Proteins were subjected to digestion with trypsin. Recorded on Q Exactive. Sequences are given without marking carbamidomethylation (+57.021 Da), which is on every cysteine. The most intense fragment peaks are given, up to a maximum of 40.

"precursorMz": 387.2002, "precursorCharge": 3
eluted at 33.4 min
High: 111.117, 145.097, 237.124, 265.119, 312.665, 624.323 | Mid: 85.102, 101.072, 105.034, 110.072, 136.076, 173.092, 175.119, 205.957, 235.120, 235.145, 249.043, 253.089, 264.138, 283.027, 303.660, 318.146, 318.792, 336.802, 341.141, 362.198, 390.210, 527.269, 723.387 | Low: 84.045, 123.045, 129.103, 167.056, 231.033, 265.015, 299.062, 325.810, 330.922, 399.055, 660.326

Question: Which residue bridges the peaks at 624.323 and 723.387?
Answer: Between the peaks lies a gap of 99.064, matching valine (V), for which the residue mass is 99.068.

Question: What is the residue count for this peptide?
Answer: It has 11 residues.

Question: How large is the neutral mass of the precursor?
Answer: 1158.579 Da, found by subtracting 1.00728 from the m/z and multiplying the difference by 3.

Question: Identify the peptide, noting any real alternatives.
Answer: TATYVPHSAGR
Confidence in the match: very strong, 99%

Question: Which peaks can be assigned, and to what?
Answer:
| m/z | ion |
|---|---|
| 110.072 | imm(H) |
| 136.076 | imm(Y) |
| 145.097 | a2 |
| 173.092 | b2 |
| 175.119 | y1 |
| 235.120 | internal-PH |
| 237.124 | internal-TY-CO |
| 264.138 | y5(2+) |
| 265.119 | internal-TY |
| 303.660 | y6-H2O(2+) |
| 312.665 | y6(2+) |
| 362.198 | y7(2+) |
| 390.210 | y4 |
| 527.269 | y5 |
| 624.323 | y6 |
| 723.387 | y7 |

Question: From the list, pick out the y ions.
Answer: y1, y4, y5, y6 and y7.

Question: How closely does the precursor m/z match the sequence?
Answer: m/z (calc) = 387.2000; error = +0.5 ppm.